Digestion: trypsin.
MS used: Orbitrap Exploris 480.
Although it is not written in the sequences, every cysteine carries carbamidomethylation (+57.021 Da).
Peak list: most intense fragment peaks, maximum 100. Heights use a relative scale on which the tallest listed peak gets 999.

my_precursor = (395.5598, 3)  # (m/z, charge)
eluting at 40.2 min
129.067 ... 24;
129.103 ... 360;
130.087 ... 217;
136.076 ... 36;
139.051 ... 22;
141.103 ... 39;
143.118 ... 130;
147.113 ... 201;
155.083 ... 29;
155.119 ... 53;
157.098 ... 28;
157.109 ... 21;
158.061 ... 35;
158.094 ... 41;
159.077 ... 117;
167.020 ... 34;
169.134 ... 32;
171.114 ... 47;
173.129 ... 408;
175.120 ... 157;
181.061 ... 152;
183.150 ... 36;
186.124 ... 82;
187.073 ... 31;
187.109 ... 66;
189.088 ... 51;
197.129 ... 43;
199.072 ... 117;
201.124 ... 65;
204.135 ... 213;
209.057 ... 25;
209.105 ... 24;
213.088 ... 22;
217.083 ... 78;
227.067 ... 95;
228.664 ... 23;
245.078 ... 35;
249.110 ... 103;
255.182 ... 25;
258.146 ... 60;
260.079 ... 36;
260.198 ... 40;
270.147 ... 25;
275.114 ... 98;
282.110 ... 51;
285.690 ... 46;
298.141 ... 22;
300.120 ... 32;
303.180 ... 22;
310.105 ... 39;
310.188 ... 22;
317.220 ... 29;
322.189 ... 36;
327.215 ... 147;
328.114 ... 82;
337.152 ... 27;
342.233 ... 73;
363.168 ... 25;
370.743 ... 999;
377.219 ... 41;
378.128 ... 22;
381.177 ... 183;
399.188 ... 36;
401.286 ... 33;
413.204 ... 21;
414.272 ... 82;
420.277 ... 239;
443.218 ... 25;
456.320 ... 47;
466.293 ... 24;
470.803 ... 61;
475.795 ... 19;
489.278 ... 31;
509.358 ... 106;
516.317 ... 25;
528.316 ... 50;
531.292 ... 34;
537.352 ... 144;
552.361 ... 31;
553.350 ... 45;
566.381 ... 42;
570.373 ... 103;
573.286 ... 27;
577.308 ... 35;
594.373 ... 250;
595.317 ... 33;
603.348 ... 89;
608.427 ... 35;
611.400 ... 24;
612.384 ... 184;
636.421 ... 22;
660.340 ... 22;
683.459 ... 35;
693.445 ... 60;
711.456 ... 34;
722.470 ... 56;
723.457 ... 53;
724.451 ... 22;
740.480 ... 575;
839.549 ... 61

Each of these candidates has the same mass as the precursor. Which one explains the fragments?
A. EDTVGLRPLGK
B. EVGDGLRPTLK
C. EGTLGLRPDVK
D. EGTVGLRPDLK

A.

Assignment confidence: 0.99
Assignments: {"147.113": "y1", "204.135": "y2", "317.220": "y3", "414.272": "y4", "570.373": "y5", "285.690": "y5++", "683.459": "y6", "342.233": "y6++", "740.480": "y7", "370.743": "y7++", "839.549": "y8", "420.277": "y8++", "470.803": "y9++", "528.316": "y10++", "245.078": "b2", "129.103": "y1-H2O", "130.087": "y1-NH3", "186.124": "y2-H2O", "187.109": "y2-NH3", "553.350": "y5-NH3", "723.457": "y7-NH3", "227.067": "b2-H2O", "328.114": "b3-H2O", "217.083": "a2", "143.118": "GL-CO internal", "157.098": "VG internal", "171.114": "GL internal", "173.129": "TV-CO internal", "201.124": "TV internal", "258.146": "TVG internal", "327.215": "GLR internal"}